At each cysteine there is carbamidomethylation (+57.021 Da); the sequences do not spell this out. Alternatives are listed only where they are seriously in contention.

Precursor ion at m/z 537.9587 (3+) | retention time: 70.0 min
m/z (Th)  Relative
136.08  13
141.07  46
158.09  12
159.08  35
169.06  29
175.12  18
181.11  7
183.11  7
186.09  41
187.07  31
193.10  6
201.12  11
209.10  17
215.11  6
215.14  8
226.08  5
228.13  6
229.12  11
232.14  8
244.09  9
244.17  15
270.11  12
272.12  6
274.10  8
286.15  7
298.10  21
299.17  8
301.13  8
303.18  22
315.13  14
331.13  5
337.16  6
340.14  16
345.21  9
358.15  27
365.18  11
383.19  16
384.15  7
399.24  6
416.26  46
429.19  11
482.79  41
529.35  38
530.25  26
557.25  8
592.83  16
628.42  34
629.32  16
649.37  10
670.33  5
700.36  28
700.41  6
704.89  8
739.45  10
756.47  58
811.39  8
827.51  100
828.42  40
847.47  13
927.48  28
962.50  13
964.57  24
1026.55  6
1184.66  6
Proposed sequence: ANELGYHAQVILAGR [very high, 99%]
Modifications: none
Formula: C71H114N22O21
Calculated monoisotopic mass: 1610.8529 Da
Intensity explained: 60%
Cleavages seen: 12 of 14
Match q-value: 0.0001
Protein: Nucleotide sugar dehydrogenase (wbtE, D5RFH2)
Protein's organism: Fusobacterium nucleatum
Fragment matches: 827.51 y8; 756.47 y7; 416.26 y4; 186.09 b2; 482.79 y9^2+; 529.35 y5; 628.42 y6; 169.06 b2-NH3; 358.15 internal GYH; 964.57 y9; 303.18 y3; 298.10 b3-NH3; 175.12 y1; 209.10 internal HA; 592.83 y11^2+; 315.13 b3; 136.08 imm. Y; 158.09 a2; 429.19 internal GYHA; 649.37 y12^2+; 739.45 y7-NH3; 244.09 internal NE; 299.17 internal AQV; 232.14 y2; 704.89 y13-H2O^2+; 301.13 internal YH; 286.15 y3-NH3; 181.11 internal HA-CO; 215.11 y2-NH3; 337.16 internal HAQ; 1184.66 y11; 399.24 y4-NH3; 228.13 internal QV; 226.08 internal NE-H2O
Likely co-fragmented peptide: GEAGTGDVVQAVSHMR (3+, m/z 538.60): 187.07 b2; 530.25 y4; 629.32 y5; 700.36 y6; 828.42 y7; 927.48 y8; 1026.55 y9

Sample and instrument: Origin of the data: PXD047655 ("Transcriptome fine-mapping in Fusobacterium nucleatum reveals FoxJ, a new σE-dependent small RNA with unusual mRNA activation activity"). Species of origin: Fusobacterium nucleatum subsp. nucleatum ATCC 23726. The sample: strain: ATCC 23726; material: cells; genome: NZ_CP028109.1. Protease: trypsin. MS/MS on Orbitrap Fusion, fragmentation by HCD.